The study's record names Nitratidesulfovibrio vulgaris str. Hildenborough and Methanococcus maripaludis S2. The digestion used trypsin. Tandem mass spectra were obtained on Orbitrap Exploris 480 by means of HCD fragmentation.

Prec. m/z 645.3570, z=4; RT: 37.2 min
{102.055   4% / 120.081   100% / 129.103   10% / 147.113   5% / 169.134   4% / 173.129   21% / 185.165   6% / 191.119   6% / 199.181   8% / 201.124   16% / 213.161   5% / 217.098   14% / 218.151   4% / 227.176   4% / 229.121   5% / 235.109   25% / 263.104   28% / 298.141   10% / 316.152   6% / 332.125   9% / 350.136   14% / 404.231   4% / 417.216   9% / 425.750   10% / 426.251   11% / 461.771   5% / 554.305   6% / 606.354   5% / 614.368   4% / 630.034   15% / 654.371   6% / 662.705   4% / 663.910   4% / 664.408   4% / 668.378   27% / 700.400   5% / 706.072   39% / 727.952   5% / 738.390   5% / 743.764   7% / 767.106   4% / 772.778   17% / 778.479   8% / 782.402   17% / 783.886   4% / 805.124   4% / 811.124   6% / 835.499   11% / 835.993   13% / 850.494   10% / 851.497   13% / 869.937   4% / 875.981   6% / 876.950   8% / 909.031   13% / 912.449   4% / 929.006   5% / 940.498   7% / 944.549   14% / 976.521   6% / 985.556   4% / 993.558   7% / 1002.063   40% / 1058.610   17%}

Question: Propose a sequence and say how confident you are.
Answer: FDSLIDAFNTKVTPLRDKLWAK
Probability correct: 99%
Alternatives: none

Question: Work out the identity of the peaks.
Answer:
120.081  F immonium
129.103  y1-H2O
147.113  y1
199.181  int. LI-CO
201.124  y2-NH3
218.151  y2
227.176  int. LI
229.121  int. ID
235.109  a2
263.104  b2
298.141  int. DSL-H2O
316.152  int. DSL
332.125  b3-H2O
350.136  b3
404.231  y3
606.354  y15^3
614.368  y10^2
630.034  y16^3
668.378  y17^3
706.072  y18^3
727.952  y12^2
743.764  y19^3
772.778  y20^3
778.479  y13^2
811.124  y21^3
835.499  y14^2
835.993  y14^2 isotope
909.031  y15^2
944.549  y16^2
993.558  y17-NH3^2
1002.063  y17^2
1058.610  y18^2

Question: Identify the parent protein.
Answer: Zinc resistance-associated protein homolog (DVU_3384, Q725P0, Nitratidesulfovibrio vulgaris), residues 56 to 77.